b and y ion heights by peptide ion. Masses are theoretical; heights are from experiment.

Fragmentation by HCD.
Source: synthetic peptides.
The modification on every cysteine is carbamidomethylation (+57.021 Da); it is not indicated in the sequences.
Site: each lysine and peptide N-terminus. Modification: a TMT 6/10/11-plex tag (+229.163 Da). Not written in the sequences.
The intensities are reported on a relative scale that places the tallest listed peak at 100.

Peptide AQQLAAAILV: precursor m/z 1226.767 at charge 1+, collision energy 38
231.170;3.0 "y2+", 301.207;33.0 "b1+", 429.266;60.0 "b2+", 557.324;100.0 "b3+", 670.409;75.0 "b4+",
741.446;95.0 "b5+", 812.483;89.0 "b6+", 883.520;58.0 "b7+", 996.604;11.0 "b8+"

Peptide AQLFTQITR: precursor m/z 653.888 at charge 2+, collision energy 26
175.119;100.0 "y1+", 276.167;12.0 "y2+", 301.207;68.0 "b1+", 389.251;7.0 "y3+", 429.266;46.0 "b2+",
517.309;8.0 "y4+", 542.350;42.0 "b3+", 618.357;21.0 "y5+", 689.418;44.0 "b4+", 765.425;34.0 "y6+",
790.466;25.0 "b5+", 878.509;28.0 "y7+", 918.525;50.0 "b6+", 1006.568;55.0 "y8+", 1031.609;38.0 "b7+",
1132.656;39.0 "b8+"

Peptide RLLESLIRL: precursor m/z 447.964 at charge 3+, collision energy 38
132.102;13.0 "y1+", 193.639;49.0 "b1++", 250.181;10.0 "b2++", 288.203;41.0 "y2+", 306.723;8.0 "b3++",
371.245;43.0 "b4++", 386.271;10.0 "b1+", 401.287;70.0 "y3+", 414.761;82.0 "b5++", 471.303;100.0 "b6++",
514.371;35.0 "y4+", 527.845;35.0 "b7++", 601.403;80.0 "y5+", 730.446;44.0 "y6+", 828.514;12.0 "b5+",
843.530;15.0 "y7+", 941.598;13.0 "b6+", 956.614;6.0 "y8+", 1054.682;2.0 "b7+"

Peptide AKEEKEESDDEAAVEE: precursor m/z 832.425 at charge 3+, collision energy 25
148.060;20.8 "y1+", 277.103;66.7 "y2+", 376.171;33.3 "y3+", 394.258;8.3 "b3++", 447.209;12.5 "y4+",
458.779;8.3 "b4++", 518.246;4.2 "y5+", 647.288;4.2 "y6+", 701.929;8.3 "b6++", 766.450;12.5 "b7++",
867.480;25.0 "b9++", 924.993;20.8 "b10++", 989.515;20.8 "b11++", 1025.033;33.3 "b12++", 1060.552;100.0 "b13++",
1110.086;95.8 "b14++", 1174.607;12.5 "b15++"

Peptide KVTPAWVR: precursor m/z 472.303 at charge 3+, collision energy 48
175.119;100.0 "y1+", 274.187;10.0 "y2+", 294.218;33.0 "b1++", 343.752;24.0 "b2++", 394.276;65.0 "b3++",
442.802;6.0 "b4++", 460.267;6.0 "y3+", 478.321;20.0 "b5++", 531.304;5.0 "y4+", 587.428;12.0 "b1+",
628.357;19.0 "y5+", 686.497;4.0 "b2+", 729.404;3.0 "y6+", 787.544;3.0 "b3+", 828.473;5.0 "y7+",
955.634;2.0 "b5+"

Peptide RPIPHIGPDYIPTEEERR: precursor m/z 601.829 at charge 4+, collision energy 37
166.114;20.0 "y2++", 175.119;32.0 "y1+", 193.639;2.0 "b1++", 230.635;6.0 "y3++", 295.156;7.0 "y4++",
298.708;3.0 "b3++", 331.220;7.0 "y2+", 334.213;2.0 "b7+++", 347.234;10.0 "b4++", 359.678;2.0 "y5++",
386.271;7.0 "b1+", 404.907;23.0 "b9+++", 415.764;69.0 "b5++", 458.728;39.0 "y7++", 460.263;4.0 "y3+",
468.897;1.0 "y11+++", 472.306;18.0 "b6++", 500.816;17.0 "b7++", 515.270;5.0 "y8++", 571.285;1.0 "y14+++",
589.305;3.0 "y4+", 596.408;8.0 "b3+", 596.801;23.0 "y9++", 603.636;2.0 "y15+++", 606.856;100.0 "b9++",
654.315;4.0 "y10++", 688.388;39.0 "b10++", 693.461;3.0 "b4+", 702.841;12.0 "y11++", 718.348;3.0 "y5+",
731.352;36.0 "y12++", 744.065;3.0 "b17+++", 744.930;11.0 "b11++", 787.894;12.0 "y13++", 819.396;5.0 "y6+",
830.520;10.0 "b5+", 856.424;8.0 "y14++", 904.950;3.0 "y15++", 916.448;19.0 "y7+", 943.604;2.0 "b6+",
1037.544;2.0 "b16++"

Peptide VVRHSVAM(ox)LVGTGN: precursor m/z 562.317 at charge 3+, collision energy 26
133.061;32.0 "y1+", 190.082;31.0 "y2+", 291.130;9.0 "y3+", 348.151;17.0 "y4+", 447.220;4.0 "y5+",
454.287;2.0 "b6++", 489.806;3.0 "b7++", 563.324;22.0 "b8++", 619.866;50.0 "b9++", 669.400;100.0 "b10++",
697.911;38.0 "b11++", 748.434;40.0 "b12++", 776.945;40.0 "b13++"

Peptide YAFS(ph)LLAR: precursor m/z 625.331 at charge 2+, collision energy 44
175.119;100.0 "y1+", 246.156;18.0 "y2+", 393.234;48.0 "b1+", 464.271;36.0 "b2+", 472.324;6.0 "y4+",
611.339;18.0 "b3+"

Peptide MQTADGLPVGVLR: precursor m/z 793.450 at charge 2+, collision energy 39
175.119;44.0 "y1+", 288.203;5.0 "y2+", 361.211;29.0 "b1+", 444.293;10.0 "y4+", 489.269;20.0 "b2+",
590.317;10.0 "b3+", 640.414;14.0 "y6+", 661.354;6.0 "b4+", 753.498;5.0 "y7+", 776.381;40.0 "b5+",
810.520;100.0 "y8+", 833.402;30.0 "b6+", 925.547;6.0 "y9+", 946.487;50.0 "b7+", 996.584;7.0 "y10+",
1097.631;14.0 "y11+", 1142.608;6.0 "b9+", 1199.629;6.0 "b10+", 1225.690;11.0 "y12+"

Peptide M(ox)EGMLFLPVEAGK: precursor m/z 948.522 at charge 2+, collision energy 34
376.276;21.0 "y1+", 377.206;8.0 "b1+", 415.253;2.0 "y6++", 433.297;23.0 "y2+", 504.334;35.0 "y3+",
506.248;10.0 "b2+", 563.270;3.0 "b3+", 633.377;16.0 "y4+", 694.310;12.0 "b4+", 732.445;5.0 "y5+",
807.394;12.0 "b5+", 829.498;100.0 "y6+", 942.582;24.0 "y7+", 954.463;18.0 "b6+", 1067.547;19.0 "b7+",
1089.651;18.0 "y8+", 1202.735;9.0 "y9+", 1263.668;2.0 "b9+", 1333.775;2.0 "y10+", 1390.797;6.0 "y11+",
1519.839;3.0 "y12+"

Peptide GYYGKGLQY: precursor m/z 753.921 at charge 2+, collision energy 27
287.192;6.0 "b1+", 450.255;16.0 "b2+", 514.302;16.0 "b5++", 542.813;13.0 "b6++", 599.355;46.0 "b7++",
613.318;13.0 "b3+", 663.385;100.0 "b8++", 670.340;4.0 "b4+", 837.503;5.0 "y5+", 894.525;25.0 "y6+",
1057.588;20.0 "y7+", 1084.619;4.0 "b6+", 1197.703;7.0 "b7+", 1220.651;10.0 "y8+"